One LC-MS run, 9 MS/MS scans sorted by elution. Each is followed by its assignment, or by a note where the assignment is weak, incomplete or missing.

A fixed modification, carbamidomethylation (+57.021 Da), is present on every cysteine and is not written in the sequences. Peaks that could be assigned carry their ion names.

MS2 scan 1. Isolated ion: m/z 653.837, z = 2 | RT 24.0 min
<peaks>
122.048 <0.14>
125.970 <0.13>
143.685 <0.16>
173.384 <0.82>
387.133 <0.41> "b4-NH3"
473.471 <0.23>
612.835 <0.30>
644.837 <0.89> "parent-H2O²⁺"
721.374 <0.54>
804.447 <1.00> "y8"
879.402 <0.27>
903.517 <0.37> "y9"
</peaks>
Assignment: QAGM[Oxidation]VSVTIDAAK - 0.60
Measured neutral mass: 1305.659 Da

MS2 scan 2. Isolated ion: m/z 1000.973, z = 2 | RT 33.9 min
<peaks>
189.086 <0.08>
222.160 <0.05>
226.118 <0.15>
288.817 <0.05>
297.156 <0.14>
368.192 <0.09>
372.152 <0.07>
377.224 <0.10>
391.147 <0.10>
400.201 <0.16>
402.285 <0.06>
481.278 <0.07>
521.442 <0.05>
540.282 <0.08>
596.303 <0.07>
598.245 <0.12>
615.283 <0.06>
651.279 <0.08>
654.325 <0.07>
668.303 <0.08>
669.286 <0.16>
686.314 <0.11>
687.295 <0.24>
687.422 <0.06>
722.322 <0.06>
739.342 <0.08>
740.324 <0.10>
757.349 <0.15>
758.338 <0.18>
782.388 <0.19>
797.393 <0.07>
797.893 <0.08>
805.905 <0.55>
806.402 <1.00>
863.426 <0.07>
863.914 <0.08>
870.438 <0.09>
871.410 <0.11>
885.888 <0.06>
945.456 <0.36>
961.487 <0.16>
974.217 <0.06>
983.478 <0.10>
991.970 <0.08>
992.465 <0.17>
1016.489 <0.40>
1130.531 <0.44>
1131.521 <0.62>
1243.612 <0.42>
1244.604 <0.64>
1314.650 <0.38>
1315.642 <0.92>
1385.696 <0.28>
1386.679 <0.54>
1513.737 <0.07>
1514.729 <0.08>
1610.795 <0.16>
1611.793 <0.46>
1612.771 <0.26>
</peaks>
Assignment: no peptide assigned
Measured neutral mass: 1999.931 Da

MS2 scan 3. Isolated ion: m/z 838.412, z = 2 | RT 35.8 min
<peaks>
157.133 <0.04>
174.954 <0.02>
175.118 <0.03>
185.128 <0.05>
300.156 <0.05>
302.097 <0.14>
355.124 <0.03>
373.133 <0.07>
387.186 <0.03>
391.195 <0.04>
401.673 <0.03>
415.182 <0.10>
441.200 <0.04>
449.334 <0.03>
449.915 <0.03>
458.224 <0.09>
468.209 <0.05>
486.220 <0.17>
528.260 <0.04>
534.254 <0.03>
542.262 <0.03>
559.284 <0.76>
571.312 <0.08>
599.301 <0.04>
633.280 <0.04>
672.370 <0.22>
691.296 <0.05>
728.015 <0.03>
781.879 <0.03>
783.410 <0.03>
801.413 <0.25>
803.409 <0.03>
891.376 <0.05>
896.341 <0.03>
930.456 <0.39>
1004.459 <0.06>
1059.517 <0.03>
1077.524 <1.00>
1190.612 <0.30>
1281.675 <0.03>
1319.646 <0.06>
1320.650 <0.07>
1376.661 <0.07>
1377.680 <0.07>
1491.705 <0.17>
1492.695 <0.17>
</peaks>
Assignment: no reliable match
Measured neutral mass: 1674.809 Da

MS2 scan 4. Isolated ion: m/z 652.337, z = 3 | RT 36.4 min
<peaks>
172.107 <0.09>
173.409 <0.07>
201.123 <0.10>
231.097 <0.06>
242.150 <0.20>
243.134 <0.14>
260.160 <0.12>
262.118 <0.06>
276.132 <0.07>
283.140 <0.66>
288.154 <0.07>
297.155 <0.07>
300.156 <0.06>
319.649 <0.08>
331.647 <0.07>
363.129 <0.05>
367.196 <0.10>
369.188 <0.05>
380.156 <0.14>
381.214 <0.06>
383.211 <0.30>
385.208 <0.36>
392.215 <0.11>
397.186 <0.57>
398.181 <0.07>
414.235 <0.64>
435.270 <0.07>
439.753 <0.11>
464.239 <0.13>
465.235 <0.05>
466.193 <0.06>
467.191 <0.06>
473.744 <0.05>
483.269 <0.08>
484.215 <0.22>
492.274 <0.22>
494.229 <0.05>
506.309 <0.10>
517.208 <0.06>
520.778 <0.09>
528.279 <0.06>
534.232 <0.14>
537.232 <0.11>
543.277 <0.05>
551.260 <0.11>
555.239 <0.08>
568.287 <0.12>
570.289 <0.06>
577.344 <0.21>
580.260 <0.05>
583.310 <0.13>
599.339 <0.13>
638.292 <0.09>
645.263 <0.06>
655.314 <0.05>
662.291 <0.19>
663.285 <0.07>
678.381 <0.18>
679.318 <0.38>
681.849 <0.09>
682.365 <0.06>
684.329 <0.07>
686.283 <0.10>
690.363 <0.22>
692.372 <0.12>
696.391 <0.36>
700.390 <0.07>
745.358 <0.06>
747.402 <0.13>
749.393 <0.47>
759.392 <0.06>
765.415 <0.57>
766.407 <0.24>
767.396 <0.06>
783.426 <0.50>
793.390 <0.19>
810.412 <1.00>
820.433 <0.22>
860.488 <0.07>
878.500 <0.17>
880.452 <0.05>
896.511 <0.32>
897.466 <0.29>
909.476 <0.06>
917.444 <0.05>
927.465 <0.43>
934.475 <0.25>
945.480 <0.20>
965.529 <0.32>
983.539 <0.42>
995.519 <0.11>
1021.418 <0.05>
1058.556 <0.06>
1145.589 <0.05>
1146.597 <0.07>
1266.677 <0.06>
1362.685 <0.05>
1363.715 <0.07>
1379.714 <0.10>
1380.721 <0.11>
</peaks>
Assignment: no peptide assigned
Measured neutral mass: 1953.989 Da

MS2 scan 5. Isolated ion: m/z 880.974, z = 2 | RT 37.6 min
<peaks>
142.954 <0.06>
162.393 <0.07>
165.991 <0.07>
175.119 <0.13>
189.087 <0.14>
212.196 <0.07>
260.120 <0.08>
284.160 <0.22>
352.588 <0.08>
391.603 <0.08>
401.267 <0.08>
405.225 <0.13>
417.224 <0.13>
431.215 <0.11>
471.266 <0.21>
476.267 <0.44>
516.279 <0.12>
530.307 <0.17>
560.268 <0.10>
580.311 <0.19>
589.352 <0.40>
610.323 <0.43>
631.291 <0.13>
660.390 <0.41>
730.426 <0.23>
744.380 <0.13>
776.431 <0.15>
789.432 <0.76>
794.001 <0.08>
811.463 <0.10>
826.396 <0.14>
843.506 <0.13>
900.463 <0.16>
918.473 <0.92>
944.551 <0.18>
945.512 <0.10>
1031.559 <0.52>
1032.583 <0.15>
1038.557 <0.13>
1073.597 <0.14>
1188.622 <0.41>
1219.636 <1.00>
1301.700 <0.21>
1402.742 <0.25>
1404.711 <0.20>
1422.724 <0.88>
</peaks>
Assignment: unknown
Measured neutral mass: 1759.933 Da
A peptide near this m/z would explain some peaks: VSTATLNETISIIQNR (2+), giving y1 175.119, y3 417.224, y4 530.307, y7 843.506, y8 944.551, y9 1073.597

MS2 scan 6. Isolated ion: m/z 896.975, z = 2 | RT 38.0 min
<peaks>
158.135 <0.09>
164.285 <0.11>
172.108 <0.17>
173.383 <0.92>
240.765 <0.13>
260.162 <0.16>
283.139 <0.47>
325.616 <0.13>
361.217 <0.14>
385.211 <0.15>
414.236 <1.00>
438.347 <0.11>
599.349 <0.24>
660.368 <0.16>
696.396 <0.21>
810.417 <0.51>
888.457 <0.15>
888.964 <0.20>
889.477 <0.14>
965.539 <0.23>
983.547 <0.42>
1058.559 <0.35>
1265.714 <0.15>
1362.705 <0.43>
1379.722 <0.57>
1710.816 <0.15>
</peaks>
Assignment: no reliable match
Measured neutral mass: 1791.935 Da

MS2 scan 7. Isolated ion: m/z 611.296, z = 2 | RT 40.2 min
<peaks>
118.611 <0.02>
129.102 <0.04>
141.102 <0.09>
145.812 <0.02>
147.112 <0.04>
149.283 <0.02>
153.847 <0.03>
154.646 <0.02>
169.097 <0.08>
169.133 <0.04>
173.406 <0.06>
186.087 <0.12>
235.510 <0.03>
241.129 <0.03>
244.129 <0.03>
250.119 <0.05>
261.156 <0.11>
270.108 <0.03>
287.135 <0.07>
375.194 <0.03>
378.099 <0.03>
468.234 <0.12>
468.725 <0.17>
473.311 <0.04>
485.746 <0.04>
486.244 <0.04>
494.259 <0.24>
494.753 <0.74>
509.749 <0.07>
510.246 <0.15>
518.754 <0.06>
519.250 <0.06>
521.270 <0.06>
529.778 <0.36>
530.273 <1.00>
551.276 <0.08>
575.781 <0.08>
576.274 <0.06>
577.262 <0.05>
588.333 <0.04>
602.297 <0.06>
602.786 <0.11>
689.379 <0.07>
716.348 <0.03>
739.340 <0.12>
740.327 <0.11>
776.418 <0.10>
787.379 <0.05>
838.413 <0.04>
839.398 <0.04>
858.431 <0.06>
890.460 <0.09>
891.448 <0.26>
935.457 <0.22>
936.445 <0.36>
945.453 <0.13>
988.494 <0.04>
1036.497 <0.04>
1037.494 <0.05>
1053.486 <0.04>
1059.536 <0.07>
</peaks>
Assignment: unassigned
Measured neutral mass: 1220.577 Da

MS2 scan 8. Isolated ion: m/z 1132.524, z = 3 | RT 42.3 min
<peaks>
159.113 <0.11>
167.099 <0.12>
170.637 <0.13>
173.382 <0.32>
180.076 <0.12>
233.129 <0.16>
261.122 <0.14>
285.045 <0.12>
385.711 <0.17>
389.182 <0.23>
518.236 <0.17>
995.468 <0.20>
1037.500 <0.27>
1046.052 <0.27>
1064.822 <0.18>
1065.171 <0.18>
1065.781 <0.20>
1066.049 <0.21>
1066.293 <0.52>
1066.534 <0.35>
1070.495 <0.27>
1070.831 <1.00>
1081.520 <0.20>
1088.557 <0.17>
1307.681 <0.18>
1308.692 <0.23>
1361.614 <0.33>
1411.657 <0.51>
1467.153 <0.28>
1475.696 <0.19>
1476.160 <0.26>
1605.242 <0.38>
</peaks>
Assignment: not identified
Measured neutral mass: 3394.550 Da

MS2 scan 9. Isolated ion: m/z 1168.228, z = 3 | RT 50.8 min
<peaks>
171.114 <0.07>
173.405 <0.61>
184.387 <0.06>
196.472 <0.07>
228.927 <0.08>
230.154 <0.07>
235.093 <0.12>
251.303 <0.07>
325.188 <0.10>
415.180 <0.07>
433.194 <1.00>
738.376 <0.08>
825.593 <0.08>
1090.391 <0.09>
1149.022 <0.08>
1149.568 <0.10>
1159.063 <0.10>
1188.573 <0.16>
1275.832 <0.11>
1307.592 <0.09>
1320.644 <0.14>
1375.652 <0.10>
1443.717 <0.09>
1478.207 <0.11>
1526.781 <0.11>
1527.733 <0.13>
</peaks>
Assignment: unidentified
Measured neutral mass: 3501.662 Da

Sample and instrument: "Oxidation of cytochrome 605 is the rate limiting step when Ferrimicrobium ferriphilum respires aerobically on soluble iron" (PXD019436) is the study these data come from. organism=Ferrimicrobium acidiphilum DSM 19497. Sample details: strain: DSM 19497; material: cells. Proteins were cut into peptides with trypsin. For these measurements the instrument was Orbitrap Fusion and fragmentation was done by HCD.